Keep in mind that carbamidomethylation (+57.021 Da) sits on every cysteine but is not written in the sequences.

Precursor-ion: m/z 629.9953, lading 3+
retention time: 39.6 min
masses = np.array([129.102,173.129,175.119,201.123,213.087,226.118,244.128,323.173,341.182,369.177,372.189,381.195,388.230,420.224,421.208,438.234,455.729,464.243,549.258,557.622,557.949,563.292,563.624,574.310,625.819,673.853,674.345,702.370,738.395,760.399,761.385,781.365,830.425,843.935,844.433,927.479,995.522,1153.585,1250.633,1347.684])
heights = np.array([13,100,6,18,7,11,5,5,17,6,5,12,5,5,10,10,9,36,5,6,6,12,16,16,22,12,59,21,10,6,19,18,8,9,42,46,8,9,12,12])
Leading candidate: SLPDKPPPQ(deam)PQQWNVR (0.99)
Mods: deamidation on Q9
Calculated monoisotopic mass: 1886.9639 Da
Precursor error: +0.1 ppm
Share of listed intensity explained: 80%
Source protein: Condensin-2 complex subunit D3 (NCAPD3, P42695)
Location: 1458-1473
Protein's organism: Homo sapiens
Precursor neutral mass: 1886.964 Da
Order not shown by the fragments: S1-L2, P3-D4, P8-Q9, N14-V15
Interpreted peaks: y1 +R at 175.119, y3 +NV at 388.230, y4 +W at 574.310, y5 +Q at 702.370, y6 +Q at 830.425, y7 +P at 927.479, y7++ at 464.243, y9 +PQ(deam) at 1153.585, y10 +P at 1250.633, y10++ at 625.819, y11 +P at 1347.684, y11++ at 674.345, y12++ +K at 738.395, y14++ +PD at 844.433, y14+++ at 563.292, b2 +SL at 201.123, y7-NH3++ at 455.729, a2 at 173.129, int PD at 213.087, int PQ at 226.118, int DK at 244.128, int PDK at 341.182, int PPPQ(deam) at 421.208, int PDKP at 438.234, y14+++ isotope at 563.624

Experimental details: The origin of the sample is Homo sapiens. Ion dissociation was performed by HCD.